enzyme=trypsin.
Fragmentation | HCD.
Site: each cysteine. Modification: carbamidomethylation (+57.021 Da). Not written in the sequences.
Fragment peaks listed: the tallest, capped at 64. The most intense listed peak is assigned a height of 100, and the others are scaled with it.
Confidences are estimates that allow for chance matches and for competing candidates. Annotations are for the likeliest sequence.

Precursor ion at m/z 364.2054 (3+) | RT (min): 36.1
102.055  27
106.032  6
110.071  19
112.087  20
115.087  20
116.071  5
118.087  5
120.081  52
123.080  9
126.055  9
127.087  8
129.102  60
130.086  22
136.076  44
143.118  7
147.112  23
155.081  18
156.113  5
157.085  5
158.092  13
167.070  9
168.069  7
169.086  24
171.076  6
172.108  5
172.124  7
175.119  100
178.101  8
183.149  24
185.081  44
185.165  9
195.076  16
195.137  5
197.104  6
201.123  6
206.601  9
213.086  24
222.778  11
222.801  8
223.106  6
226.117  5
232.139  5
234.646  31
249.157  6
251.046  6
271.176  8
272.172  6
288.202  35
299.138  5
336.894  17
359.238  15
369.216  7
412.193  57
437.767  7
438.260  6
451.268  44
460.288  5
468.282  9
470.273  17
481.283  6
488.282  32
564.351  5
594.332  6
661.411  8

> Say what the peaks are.
175.119: y(1), 412.193: b(4)-H2O, 136.076: Y immonium, 451.268: y(3), 288.202: y(2), 102.055: a(1), 112.087: R-NH3 immonium, 158.092: y(1)-NH3, 206.601: b(4)-H2O^2+, 271.176: y(2)-NH3, 661.411: y(5), 437.767: y(7)^2+, 481.283: y(8)^2+, 564.351: y(4)

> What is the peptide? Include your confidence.
ESGRPLYLR [99%]

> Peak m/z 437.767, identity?
The signal at m/z 437.767 corresponds to y(7)^2+, namely the last 7 residues (GRPLYLR), charge 2+.